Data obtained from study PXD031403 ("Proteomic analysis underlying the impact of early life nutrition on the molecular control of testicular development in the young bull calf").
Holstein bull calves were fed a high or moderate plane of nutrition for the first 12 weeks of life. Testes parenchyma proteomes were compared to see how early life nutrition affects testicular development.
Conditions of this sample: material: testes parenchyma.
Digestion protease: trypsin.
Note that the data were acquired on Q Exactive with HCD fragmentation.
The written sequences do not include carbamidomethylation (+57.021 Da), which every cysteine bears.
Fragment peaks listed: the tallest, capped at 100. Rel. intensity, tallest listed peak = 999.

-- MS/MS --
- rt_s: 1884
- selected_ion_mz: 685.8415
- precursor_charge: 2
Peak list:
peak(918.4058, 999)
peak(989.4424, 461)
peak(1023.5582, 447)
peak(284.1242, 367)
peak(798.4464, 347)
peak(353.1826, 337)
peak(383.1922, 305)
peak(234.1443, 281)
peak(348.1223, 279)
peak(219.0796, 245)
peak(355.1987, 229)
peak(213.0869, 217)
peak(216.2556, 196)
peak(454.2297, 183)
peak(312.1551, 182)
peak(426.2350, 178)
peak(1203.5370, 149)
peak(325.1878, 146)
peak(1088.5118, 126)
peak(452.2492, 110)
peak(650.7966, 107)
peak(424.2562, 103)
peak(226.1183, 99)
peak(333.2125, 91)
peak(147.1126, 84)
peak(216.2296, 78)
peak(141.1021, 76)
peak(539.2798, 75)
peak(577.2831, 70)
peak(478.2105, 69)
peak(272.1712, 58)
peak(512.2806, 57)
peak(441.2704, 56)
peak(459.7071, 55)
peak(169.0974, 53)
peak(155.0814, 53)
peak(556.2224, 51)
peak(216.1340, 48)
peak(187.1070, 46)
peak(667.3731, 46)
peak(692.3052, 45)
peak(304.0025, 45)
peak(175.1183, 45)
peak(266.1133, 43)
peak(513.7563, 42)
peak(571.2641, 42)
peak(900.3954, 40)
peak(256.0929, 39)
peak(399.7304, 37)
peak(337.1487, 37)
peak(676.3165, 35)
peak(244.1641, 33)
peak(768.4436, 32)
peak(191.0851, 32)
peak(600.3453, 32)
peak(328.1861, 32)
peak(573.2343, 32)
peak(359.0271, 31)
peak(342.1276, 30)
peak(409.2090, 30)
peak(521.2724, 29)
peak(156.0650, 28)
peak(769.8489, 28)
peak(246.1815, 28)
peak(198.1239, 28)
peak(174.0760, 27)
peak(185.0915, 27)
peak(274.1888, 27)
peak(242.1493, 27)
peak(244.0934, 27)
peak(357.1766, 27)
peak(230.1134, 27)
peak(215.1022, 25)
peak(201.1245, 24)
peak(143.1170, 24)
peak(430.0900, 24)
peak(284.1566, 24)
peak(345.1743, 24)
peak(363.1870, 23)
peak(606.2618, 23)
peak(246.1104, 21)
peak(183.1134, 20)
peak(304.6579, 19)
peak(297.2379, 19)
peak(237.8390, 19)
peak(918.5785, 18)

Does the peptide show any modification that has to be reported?
Yes, list oxidation on M1.

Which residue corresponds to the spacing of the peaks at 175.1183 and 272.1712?
It works out to 97.0529, which fits proline (P) (residue mass 97.0528).

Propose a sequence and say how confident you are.
M[Oxidation]AEPQPTGGTIPR
Chance of being right: 0.99

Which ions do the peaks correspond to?
y1 at 175.1183, y2 at 272.1712, y6 at 600.3453, y8 at 798.4464, y8++ at 399.7304, y10 at 1023.5582, y10++ at 512.2806, b2 at 219.0796, b3 at 348.1223, b5 at 573.2343, b2-CH4SO at 155.0814, a2 at 191.0851
Another precursor seems to contribute: APDVAPEDVDESK [z=2] - y1 at 147.1126, b2 at 169.0974, y2 at 234.1443, b3 at 284.1242, y3 at 363.1870, b4 at 383.1922, b5 at 454.2297, y4 at 478.2105, y5 at 577.2831, y6 at 692.3052, y8 at 918.4058, y9 at 989.4424, y10 at 1088.5118, y11 at 1203.5370